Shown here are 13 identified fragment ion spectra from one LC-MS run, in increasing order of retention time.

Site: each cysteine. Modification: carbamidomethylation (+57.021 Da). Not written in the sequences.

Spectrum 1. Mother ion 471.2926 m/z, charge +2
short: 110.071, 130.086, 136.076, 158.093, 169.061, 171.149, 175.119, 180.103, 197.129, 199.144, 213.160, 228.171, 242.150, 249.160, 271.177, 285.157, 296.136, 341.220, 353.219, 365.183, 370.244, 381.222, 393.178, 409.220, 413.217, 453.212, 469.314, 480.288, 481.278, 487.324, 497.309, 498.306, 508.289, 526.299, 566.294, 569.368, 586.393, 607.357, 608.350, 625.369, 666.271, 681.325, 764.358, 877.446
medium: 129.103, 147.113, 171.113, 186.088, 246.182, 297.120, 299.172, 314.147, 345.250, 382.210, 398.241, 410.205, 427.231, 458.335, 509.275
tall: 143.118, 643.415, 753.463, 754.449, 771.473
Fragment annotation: 143.118 [a2] | 643.415 [y6] | 754.449 [y7-NH3] | 771.473 [y7] | 299.172 [b3] | 246.182 [y2] | 345.250 [y3] | 147.113 [y1] | 171.113 [b2] | 398.241 [int GQIV] | 186.088 [int QG] | 314.147 [int QGQ] | 458.335 [y4] | 427.231 [int IQGQ] | 129.103 [y1-H2O] | 130.086 [y1-NH3] | 586.393 [y5] | 213.160 [int IV] | 569.368 [y5-NH3] | 228.171 [y2-H2O] | 199.144 [int VV] | 271.177 [a3] | 242.150 [int IQ] | 341.220 [int QIV] | 171.149 [int VV-CO] | 158.093 [int QG-CO]
Matches:
1. GIQGQIVVK: 99%
Modifications: none
Chemical formula: C42H76N12O12
Matched intensity: 63%
Cleavages seen: 7 of 8

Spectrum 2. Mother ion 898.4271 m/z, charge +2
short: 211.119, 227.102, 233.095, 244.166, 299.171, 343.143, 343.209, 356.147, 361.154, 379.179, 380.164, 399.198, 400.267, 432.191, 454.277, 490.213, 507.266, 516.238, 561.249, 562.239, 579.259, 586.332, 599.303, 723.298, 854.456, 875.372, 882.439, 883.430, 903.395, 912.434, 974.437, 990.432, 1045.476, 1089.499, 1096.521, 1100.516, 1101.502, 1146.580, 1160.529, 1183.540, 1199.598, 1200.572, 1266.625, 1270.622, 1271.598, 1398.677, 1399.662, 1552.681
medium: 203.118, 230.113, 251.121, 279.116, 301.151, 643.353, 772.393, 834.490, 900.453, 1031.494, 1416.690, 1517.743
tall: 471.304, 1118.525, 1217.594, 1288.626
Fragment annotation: 1118.525 [y10] | 1217.594 [y11] | 1288.626 [y12] | 471.304 [y4] | 1031.494 [y9] | 251.121 [a2] | 230.113 [int TQ] | 1517.743 [y14] | 900.453 [y8] | 301.151 [int TQA] | 643.353 [y6] | 279.116 [b2] | 1416.690 [y13] | 772.393 [y7] | 1101.502 [y10-NH3] | 244.166 [y2] | 432.191 [int MTQA] | 380.164 [b3] | 579.259 [b5] | 883.430 [y8-NH3] | 1399.662 [y13-NH3] | 1200.572 [y11-NH3] | 1271.598 [y12-NH3] | 454.277 [y4-NH3] | 1100.516 [y10-H2O] | 1270.622 [y12-H2O] | 490.213 [b4-H2O] | 299.171 [int QAV] | 561.249 [b5-H2O] | 361.154 [int MTQ] | 882.439 [y8-H2O] | 233.095 [int MT] | 343.143 [int MTQ-H2O] | 1552.681 [b14] | 400.267 [y3] | 586.332 [y5] | 1398.677 [y13-H2O]
Matches:
1. FMTQAVSMQEGDARPK: 99%
Modifications: none
Chemical formula: C75H122N22O25S2
Matched intensity: 81%
Cleavages seen: 13 of 15

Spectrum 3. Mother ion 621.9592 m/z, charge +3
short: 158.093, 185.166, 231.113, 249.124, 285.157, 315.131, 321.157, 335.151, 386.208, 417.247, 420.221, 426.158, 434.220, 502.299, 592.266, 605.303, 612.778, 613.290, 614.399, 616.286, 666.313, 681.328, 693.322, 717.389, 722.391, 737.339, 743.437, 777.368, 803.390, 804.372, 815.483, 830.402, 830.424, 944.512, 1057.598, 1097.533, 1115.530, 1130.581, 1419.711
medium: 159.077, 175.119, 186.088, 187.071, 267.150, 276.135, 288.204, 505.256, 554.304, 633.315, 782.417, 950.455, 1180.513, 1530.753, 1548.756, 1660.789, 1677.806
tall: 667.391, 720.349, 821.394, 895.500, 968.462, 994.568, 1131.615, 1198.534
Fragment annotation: 895.500 [y7] | 667.391 [y5] | 1131.615 [y9] | 994.568 [y8] | 159.077 [a2] | 554.304 [y4] | 782.417 [y6] | 175.119 [y1] | 288.204 [y2] | 1660.789 [y13-NH3] | 187.071 [b2] | 1548.756 [y12] | 1677.806 [y13] | 1530.753 [y12-H2O] | 417.247 [y3] | 1419.711 [y11] | 158.093 [y1-NH3] | 830.402 [y13-H2O^2+] | 426.158 [int CQH] | 616.286 [precursor-NH3^3+]
Matches:
1. DAEECQHVIDLHELR: 99%
Modifications: only the fixed ones
Chemical formula: C77H122N24O28S
Matched intensity: 40%
Cleavages seen: 12 of 14

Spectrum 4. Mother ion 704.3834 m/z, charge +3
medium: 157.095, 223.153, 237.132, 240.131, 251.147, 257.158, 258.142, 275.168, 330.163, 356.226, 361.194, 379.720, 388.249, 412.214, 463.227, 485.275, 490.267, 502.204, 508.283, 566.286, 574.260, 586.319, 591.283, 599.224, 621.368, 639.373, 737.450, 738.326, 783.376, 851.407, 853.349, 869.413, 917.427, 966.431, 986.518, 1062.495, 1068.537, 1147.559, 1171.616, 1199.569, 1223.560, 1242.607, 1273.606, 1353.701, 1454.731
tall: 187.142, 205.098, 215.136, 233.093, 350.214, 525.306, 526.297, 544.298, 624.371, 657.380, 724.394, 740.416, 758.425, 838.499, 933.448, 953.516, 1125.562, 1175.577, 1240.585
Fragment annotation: 525.306 [y4] | 1240.585 [y11] | 1125.562 [y10] | 657.380 [b6] | 624.371 [y5] | 740.416 [b7-H2O] | 758.425 [b7] | 544.298 [b5] | 526.297 [b5-H2O] | 838.499 [y7] | 953.516 [y8] | 350.214 [int LVH] | 1454.731 [y13] | 258.142 [y2-NH3] | 737.450 [y6] | 388.249 [y3] | 275.168 [y2] | 1068.537 [y9] | 330.163 [int TLD] | 257.158 [y2-H2O] | 1353.701 [y12] | 508.283 [y4-NH3] | 1273.606 [b12] | 1223.560 [y11-NH3] | 986.518 [b9] | 639.373 [b6-H2O] | 379.720 [b7^2+] | 356.226 [b3]
Matches:
1. KVQSTITLDGDDTLVHIQK: 90%
Modifications: none
Chemical formula: C91H155N25O32
Matched intensity: 55%
Cleavages seen: 14 of 18

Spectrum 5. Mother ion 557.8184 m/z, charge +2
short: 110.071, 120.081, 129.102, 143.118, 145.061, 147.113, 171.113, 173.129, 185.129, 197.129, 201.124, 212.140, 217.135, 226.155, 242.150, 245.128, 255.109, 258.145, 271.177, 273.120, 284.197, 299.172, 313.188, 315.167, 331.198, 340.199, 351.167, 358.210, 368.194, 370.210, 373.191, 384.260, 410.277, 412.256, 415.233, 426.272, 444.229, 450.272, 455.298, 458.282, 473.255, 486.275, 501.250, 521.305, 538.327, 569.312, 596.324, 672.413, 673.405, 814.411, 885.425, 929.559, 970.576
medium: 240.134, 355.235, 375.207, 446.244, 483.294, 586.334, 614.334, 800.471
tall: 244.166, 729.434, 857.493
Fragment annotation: 857.493 [y9] | 244.166 [y2] | 729.434 [y7] | 800.471 [y8] | 375.207 [y3] | 240.134 [b3-H2O] | 446.244 [y4] | 355.235 [int AGIL] | 299.172 [int IGAG] | 171.113 [int IG] | 147.113 [y1] | 226.155 [y2-H2O] | 315.167 [b4] | 672.413 [y6] | 173.129 [int SI-CO] | 129.102 [y1-H2O] | 284.197 [int GIL] | 368.194 [b5-H2O] | 970.576 [y10] | 242.150 [int IGA] | 145.061 [b2] | 258.145 [b3] | 185.129 [int LA] | 201.124 [int SI] | 143.118 [int IG-CO]
Matches:
1. GSIGAGILAMPK: 99%
Modifications: none
Chemical formula: C49H87N13O14S
Matched intensity: 67%
Cleavages seen: 9 of 11

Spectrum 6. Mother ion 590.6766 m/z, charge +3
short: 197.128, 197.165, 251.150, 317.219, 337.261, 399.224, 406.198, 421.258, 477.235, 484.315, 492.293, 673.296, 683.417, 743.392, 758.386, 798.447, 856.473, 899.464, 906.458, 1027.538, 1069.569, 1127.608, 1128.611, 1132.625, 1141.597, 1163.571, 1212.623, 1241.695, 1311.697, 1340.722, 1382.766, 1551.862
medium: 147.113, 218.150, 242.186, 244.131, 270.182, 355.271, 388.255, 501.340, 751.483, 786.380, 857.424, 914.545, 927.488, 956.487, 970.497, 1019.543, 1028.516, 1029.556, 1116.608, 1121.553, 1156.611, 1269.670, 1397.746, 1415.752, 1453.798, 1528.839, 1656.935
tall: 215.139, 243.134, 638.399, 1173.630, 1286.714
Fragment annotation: 1173.630 [y11] | 1286.714 [y12] | 638.399 [y6] | 243.134 [int LE] | 215.139 [int LE-CO] | 1116.608 [y10] | 914.545 [y8] | 501.340 [y5] | 242.186 [b2] | 218.150 [y2] | 1656.935 [y15] | 751.483 [y7] | 1415.752 [y13] | 1397.746 [y13-H2O] | 388.255 [y4] | 1528.839 [y14] | 147.113 [y1] | 1453.798 [b13] | 355.271 [b3] | 1019.543 [b9] | 1156.611 [y11-NH3] | 1382.766 [b12] | 421.258 [int HLAV] | 484.315 [b4] | 317.219 [y3] | 1132.625 [b10] | 337.261 [b3-H2O] | 856.473 [b8] | 251.150 [int LH]
Matches:
1. LKLEIGSDYLHLAVAK: 99%
Modifications: none
Chemical formula: C82H136N20O23
Matched intensity: 64%
Cleavages seen: 14 of 15

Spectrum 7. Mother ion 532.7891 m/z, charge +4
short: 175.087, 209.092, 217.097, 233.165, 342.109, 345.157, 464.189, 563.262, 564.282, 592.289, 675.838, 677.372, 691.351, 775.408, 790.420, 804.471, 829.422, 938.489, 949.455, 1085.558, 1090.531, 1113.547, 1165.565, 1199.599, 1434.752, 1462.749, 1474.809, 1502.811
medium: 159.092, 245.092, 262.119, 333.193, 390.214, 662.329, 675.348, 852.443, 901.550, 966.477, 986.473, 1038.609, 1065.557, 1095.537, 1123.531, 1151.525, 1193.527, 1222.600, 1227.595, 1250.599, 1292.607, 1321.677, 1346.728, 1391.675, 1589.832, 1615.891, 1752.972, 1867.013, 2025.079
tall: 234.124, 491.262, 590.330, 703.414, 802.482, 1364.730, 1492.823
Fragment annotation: 1364.730 [y12] | 491.262 [y4] | 802.482 [y7] | 1492.823 [y13] | 703.414 [y6] | 234.124 [a2] | 590.330 [y5] | 390.214 [y3] | 262.119 [b2] | 1752.972 [y15] | 901.550 [y8] | 159.092 [imm(W)] | 1867.013 [y16] | 245.092 [b2-NH3] | 333.193 [y2] | 662.329 [int PNDHVV] | 1038.609 [y9] | 1346.728 [y12-H2O] | 1227.595 [b10] | 1474.809 [y13-H2O] | 1199.599 [a10] | 464.189 [int PNDH] | 1090.531 [b9] | 345.157 [int TGW]
Matches:
1. NFNFIKPNDHVVIVTGWK: 99%
Modifications: none
Chemical formula: C101H150N26O25
Matched intensity: 58%
Cleavages seen: 12 of 17

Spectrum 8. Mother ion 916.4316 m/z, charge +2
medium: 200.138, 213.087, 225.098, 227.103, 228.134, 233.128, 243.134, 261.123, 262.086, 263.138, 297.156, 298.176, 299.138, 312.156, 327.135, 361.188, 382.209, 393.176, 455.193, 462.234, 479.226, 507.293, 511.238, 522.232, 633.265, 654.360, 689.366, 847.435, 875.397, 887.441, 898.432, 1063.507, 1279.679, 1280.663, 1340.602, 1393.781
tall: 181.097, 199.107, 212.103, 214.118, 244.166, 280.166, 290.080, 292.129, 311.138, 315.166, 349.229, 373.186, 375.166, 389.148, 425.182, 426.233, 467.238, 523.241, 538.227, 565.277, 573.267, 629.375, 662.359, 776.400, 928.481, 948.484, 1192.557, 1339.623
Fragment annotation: 290.080 [b2] | 389.148 [b3] | 244.166 [y2] | 262.086 [a2] | 875.397 [y7] | 633.265 [y5]
Matches:
1. CEVLELVNIENCDPK: 90%
Modifications: only the fixed ones
Chemical formula: C76H126N20O28S2
Matched intensity: 10%
Cleavages seen: 5 of 14

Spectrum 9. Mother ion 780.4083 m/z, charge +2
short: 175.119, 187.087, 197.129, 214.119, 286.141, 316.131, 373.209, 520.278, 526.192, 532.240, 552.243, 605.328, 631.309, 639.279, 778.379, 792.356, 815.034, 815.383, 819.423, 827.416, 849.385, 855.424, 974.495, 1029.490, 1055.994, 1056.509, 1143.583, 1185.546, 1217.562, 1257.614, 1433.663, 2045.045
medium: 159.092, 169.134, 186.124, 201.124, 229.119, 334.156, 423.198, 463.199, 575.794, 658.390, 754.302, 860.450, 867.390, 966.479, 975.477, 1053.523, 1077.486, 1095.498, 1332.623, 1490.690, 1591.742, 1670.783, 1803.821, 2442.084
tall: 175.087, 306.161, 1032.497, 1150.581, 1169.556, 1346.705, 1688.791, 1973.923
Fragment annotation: 1150.581 [y10] | 1346.705 [y12] | 575.794 [y10^2+] | 186.124 [a2] | 1053.523 [y9] | 520.278 [y4] | 373.209 [y3] | 214.119 [b2] | 819.423 [y7]
Matches:
1. NVPVPSFAEVFPEK: 99%
Modifications: none
Chemical formula: C74H110N16O21
Matched intensity: 17%
Cleavages seen: 6 of 13
Probable second peptide in the scan: FWEVISDEHGIDPTGTYHGDSDLQLER [z=4] - 175.119 [y1] | 334.156 [b2] | 463.199 [b3] | 658.390 [y5] | 860.450 [y7] | 975.477 [y8] | 1032.497 [y9] | 1169.556 [y10] | 1332.623 [y11] | 1433.663 [y12] | 1490.690 [y13] | 1591.742 [y14] | 1688.791 [y15] | 1803.821 [y16] | 1973.923 [y18] | 2442.084 [y22]

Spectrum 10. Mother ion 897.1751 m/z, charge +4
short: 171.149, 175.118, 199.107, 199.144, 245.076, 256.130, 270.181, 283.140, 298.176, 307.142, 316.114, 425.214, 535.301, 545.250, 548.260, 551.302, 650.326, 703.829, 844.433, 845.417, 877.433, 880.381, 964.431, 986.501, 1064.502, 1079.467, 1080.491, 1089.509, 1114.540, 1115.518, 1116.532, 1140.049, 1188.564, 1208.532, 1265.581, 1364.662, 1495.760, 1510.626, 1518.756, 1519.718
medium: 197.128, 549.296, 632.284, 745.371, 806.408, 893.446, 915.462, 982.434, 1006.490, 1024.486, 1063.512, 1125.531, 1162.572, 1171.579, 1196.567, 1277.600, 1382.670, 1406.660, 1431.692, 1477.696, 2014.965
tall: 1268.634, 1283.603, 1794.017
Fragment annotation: 1268.634 [y13] | 1277.600 [b13] | 1162.572 [b12] | 632.284 [y5] | 1063.512 [b11] | 1431.692 [y14] | 745.371 [y6] | 1006.490 [b10] | 1477.696 [b15] | 1171.579 [y12] | 1406.660 [b14] | 915.462 [y8] | 844.433 [y7] | 425.214 [int PGGAAA] | 986.501 [y9] | 283.140 [int PGGA] | 199.144 [b2] | 245.076 [int DE] | 545.250 [y4] | 316.114 [int DEA] | 535.301 [b6] | 1518.756 [y15] | 307.142 [y2] | 270.181 [b3] | 171.149 [a2] | 703.829 [b14^2+]
Matches:
1. VVAAGHLNDEGVDEAMSCVLSYPGGAAAVLSTHCK: 99%
Modifications: only the fixed ones
Chemical formula: C151H241N43O52S3
Matched intensity: 44%
Cleavages seen: 20 of 34

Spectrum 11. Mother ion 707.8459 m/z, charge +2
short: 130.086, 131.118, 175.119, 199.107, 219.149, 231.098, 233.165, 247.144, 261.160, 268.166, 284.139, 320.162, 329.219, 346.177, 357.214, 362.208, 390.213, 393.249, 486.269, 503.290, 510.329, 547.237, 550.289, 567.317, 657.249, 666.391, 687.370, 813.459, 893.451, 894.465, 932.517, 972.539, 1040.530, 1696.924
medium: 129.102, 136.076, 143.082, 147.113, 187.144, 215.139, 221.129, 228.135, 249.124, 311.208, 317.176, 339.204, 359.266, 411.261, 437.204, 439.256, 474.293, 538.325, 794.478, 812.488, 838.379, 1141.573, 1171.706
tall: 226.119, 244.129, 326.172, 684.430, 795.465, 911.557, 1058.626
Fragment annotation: 147.113 [y1] | 1141.573 [y9] | 129.102 [y1-H2O] | 486.269 [y4-NH3] | 893.451 [y7] | 1040.530 [y8] | 503.290 [y4] | 130.086 [y1-NH3] | 390.213 [y3]
Matches:
1. LCTFFENLGWK: 90%
Modifications: only the fixed ones
Chemical formula: C67H95N15O17S
Matched intensity: 9%
Cleavages seen: 6 of 10

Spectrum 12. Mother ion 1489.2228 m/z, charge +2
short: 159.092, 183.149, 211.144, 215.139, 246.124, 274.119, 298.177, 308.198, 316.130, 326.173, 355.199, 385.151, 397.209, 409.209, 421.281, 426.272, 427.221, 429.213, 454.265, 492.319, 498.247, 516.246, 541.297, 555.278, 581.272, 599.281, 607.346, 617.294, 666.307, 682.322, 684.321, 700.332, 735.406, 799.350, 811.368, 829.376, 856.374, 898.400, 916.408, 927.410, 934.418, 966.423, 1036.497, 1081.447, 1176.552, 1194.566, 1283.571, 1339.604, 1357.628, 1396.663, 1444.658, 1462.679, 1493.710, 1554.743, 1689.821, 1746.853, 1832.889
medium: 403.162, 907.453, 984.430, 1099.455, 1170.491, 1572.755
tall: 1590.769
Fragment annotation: 1590.769 [y16] | 984.430 [y10] | 1572.755 [y16-H2O] | 403.162 [b3] | 1170.491 [y12] | 1099.455 [y11] | 607.346 [int PPLLAD] | 1493.710 [y15] | 856.374 [y8] | 1283.571 [y13] | 274.119 [b2] | 684.321 [y6] | 516.246 [b4] | 492.319 [int PPLLA] | 916.408 [b8-H2O] | 555.278 [y5] | 927.410 [y9] | 421.281 [int PPLL] | 700.332 [b6-H2O] | 1396.663 [y14] | 829.376 [b7-H2O] | 316.130 [int WE] | 617.294 [b5] | 246.124 [a2] | 799.350 [y7] | 298.177 [int SPI] | 1746.853 [y18] | 397.209 [y3] | 308.198 [int PPL] | 599.281 [b5-H2O] | 454.265 [int PISGV] | 966.423 [y10-H2O] | 1081.447 [y11-H2O] | 355.199 [int PISG] | 429.213 [int WEL] | 666.307 [y6-H2O] | 385.151 [b3-H2O] | 1689.821 [y17] | 159.092 [imm(W)] | 211.144 [int PI] | 215.139 [int LT] | 183.149 [int PI-CO] | 427.221 [int ESPI] | 934.418 [b8]
Matches:
1. SWELTTESPISGVPPLLADGAGDEGTYSK: 99%
Modifications: none
Chemical formula: C131H201N31O48
Matched intensity: 84%
Cleavages seen: 20 of 28

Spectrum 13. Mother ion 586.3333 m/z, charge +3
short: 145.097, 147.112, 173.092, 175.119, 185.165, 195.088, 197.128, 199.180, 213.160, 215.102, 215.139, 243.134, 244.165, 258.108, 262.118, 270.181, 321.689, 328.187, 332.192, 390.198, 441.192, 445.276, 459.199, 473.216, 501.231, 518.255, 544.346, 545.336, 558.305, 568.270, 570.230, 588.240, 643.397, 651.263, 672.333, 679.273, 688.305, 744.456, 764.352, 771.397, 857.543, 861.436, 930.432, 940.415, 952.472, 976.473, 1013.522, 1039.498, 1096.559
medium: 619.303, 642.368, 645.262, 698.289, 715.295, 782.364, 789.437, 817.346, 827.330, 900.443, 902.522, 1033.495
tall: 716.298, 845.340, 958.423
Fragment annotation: 900.443 [b7] | 744.456 [y7] | 544.346 [y5] | 771.397 [b6] | 672.333 [b5] | 445.276 [y4] | 332.192 [y3] | 1013.522 [b8] | 147.112 [y1] | 1096.559 [b9-H2O] | 857.543 [y8]
Matches:
1. KLDWEVELTVVIGQK: 90%
Modifications: none
Chemical formula: C81H133N19O24
Matched intensity: 12%
Cleavages seen: 8 of 14
Probable second peptide in the scan: TAFNLTASGIYTQNEK [z=3] - 173.092 [b2] | 390.198 [y3] | 518.255 [y4] | 619.303 [y5] | 782.364 [y6] | 952.472 [y8] | 1039.498 [y9]

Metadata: Sample conditions: organism: Cuerna striata; material: spermatostyles (pooled from several males); extract: SDS-PAGE gel slice, in-gel tryptic digest; fraction: gel slice 3. Cleavage enzyme: trypsin. The peptides were measured on Orbitrap Fusion Lumos.